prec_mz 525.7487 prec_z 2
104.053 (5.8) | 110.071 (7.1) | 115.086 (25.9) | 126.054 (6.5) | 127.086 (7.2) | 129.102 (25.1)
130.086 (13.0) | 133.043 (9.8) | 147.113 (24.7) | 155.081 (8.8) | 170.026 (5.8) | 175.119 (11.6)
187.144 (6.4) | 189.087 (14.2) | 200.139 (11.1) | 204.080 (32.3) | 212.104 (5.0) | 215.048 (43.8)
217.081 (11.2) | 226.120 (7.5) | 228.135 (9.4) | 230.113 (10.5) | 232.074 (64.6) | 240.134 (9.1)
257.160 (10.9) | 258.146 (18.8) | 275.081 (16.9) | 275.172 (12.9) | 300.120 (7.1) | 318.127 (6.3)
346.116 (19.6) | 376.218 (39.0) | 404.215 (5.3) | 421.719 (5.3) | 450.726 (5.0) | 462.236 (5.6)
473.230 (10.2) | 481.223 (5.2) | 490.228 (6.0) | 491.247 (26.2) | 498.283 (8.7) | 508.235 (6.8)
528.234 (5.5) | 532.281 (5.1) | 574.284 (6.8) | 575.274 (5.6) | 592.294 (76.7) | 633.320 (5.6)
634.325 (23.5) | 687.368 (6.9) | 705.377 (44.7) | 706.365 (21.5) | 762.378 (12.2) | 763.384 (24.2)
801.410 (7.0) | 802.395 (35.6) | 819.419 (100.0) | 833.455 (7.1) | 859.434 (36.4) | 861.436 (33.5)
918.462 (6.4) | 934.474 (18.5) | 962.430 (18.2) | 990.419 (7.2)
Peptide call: AC(cam)NLTDTQK, secure, 99%
Modified residues: carbamidomethylation on C2 | Theoretical neutral mass: 1049.4812 Da | Bonds covered: 8 of 8 | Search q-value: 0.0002 | Stretches of unproven order: none
Fragment annotation: 129.102 y1-H2O; 130.086 y1-NH3; 133.043 imm. C(cam); 147.113 y1; 189.087 int. TD-CO; 200.139 int. NL-CO; 204.080 a2; 212.104 int. TQ-H2O; 217.081 int. TD; 228.135 int. NL; 230.113 int. TQ; 232.074 b2; 257.160 y2-H2O; 258.146 y2-NH3; 275.081 int. C(cam)N; 275.172 y2; 300.120 int. TDT-H2O; 318.127 int. TDT; 346.116 b3; 376.218 y3; 473.230 y4-H2O; 481.223 y8-H2O^2; 490.228 y8^2; 491.247 y4; 574.284 y5-H2O; 592.294 y5; 687.368 y6-H2O; 705.377 y6; 801.410 y7-H2O; 802.395 y7-NH3; 819.419 y7; 962.430 y8-NH3

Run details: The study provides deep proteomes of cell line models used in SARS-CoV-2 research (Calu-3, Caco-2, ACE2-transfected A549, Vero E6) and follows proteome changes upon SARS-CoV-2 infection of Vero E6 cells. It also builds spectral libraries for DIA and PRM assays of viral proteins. Recorded for this sample: material: cells. Proteolytic enzyme: trypsin. The instrument in this experiment was Orbitrap Fusion Lumos.